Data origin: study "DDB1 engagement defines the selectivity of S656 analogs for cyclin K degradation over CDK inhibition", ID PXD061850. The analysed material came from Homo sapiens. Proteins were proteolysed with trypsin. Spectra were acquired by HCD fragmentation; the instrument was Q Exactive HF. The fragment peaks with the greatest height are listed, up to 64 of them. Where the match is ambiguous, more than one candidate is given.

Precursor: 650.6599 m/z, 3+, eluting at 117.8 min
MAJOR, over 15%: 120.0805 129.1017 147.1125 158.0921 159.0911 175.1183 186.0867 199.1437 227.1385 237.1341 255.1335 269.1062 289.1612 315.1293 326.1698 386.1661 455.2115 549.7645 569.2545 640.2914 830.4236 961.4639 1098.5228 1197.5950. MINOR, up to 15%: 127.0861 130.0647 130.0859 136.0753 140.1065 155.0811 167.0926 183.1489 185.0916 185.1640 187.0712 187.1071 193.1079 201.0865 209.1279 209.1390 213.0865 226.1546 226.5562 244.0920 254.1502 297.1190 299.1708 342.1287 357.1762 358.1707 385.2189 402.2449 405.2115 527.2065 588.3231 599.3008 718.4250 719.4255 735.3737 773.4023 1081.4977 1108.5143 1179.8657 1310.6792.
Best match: [+26.0157]-LDAENAIVHMGGQWLGGR - 0.90
PTMs: an acetaldehyde adduct on the N-terminus; Monoisotopic mass: 1948.9578 Da; Precursor mass error: +0.1 ppm; Bond coverage: 15 of 17; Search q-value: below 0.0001; Protein's organism: Homo sapiens; Precursor neutral mass: 1948.958 Da; Order taken from the database: G12-Q13
Ion assignments:
140.1065  b1
158.0921  y1-NH3
159.0911  imm W
175.1183  y1
186.0867  internal NA
187.0712  internal DA
201.0865  internal AE
209.1390  internal VH-CO
227.1385  a2
237.1341  internal VH
244.0920  internal EN
255.1335  b2
269.1062  internal HM
289.1612  y3
297.1190  internal AEN-H2O
299.1708  internal NAI
315.1293  internal AEN
326.1698  b3
385.2189  y4-NH3
386.1661  internal AENA
402.2449  y4
455.2115  b4
549.7645  y10^2
569.2545  b5
588.3231  y5
599.3008  y11^2
640.2914  b6
773.4023  y7
830.4236  y8
961.4639  y9
1081.4977  y10-NH3
1098.5228  y10
1197.5950  y11
1310.6792  y12